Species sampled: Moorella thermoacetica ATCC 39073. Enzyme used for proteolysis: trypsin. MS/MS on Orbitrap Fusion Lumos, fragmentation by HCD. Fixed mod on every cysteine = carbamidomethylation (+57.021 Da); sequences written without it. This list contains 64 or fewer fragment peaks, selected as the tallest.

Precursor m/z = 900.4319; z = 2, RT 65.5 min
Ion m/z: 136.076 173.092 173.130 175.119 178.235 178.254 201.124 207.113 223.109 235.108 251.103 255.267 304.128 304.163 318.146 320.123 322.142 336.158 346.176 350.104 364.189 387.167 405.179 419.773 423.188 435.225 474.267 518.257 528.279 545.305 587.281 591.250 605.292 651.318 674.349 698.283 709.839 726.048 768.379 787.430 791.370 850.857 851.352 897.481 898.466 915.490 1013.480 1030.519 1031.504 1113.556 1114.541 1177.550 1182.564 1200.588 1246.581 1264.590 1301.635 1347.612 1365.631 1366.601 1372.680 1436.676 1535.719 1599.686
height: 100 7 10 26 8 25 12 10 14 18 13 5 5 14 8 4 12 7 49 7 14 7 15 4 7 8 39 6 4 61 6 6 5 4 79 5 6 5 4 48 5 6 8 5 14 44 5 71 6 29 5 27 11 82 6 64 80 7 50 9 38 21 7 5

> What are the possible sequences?
LSYATSM[+15.9949]DQIEAGLER (0.99)

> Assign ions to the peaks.
mz,ion
136.076,imm. Y
1200.588,y11-CH4SO
1301.635,y12-CH4SO
674.349,y6
1030.519,y9
1264.590,y11
545.305,y5
1365.631,y12
346.176,b3-H2O
787.430,y7
915.490,y8
474.267,y4
1372.680,y13-CH4SO
1113.556,y10-CH4SO
1177.550,y10
175.119,y1
1436.676,y13
235.108,internal YA
223.109,internal SY-CO
304.163,y2
898.466,y8-NH3
364.189,b3
251.103,internal SY
322.142,internal SYA
201.124,b2
173.130,a2
207.113,internal YA-CO
1366.601,b13-NH3
435.225,b4
318.146,internal YAT-H2O
1347.612,y12-H2O
423.188,internal SYAT
350.104,internal SM[+15.9949]D
336.158,internal YAT
173.092,internal AT
709.839,y13-H2O++
518.257,b5-H2O
1246.581,y11-H2O
897.481,y8-H2O
791.370,y14-H2O++
1013.480,y9-NH3
304.128,internal SYA-H2O
605.292,b6-H2O
528.279,y5-NH3

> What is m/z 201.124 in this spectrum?
The peak at m/z 201.124 comes from b2, that is, the first 2 residues (LS), charge 1+.

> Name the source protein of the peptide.
Aminotransferase (Moth_1490, Q2RIE0), residues 372 to 387 (other genes whose proteins hold it: 1).

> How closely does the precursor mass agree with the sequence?
Error in ppm: +4.7 (calculated m/z 900.4276).